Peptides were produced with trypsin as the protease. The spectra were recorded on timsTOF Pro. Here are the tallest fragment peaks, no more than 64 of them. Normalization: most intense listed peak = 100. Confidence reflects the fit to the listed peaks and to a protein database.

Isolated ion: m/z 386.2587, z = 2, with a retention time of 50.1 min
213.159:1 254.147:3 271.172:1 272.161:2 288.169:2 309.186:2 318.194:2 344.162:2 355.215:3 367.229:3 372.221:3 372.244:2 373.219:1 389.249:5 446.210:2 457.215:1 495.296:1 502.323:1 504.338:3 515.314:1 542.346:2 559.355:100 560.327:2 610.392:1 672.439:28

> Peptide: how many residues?
7 residues long.

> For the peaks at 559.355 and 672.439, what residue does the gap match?
Observed difference: 113.084. Matching residue: leucine or isoleucine (L/I). Residue mass: 113.084.

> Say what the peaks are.
y3 389.249
y5 559.355
y6 672.439
b2 213.159
y2-NH3 271.172
y3-NH3 372.221
int. GIT 272.161

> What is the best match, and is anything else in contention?
VIGITLR
Est. probability: 0.95

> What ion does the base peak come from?
The peak at m/z 559.355 comes from y5, that is, the last 5 residues (GITLR), charge 1+.

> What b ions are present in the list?
b2.

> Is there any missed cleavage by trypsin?
There are none.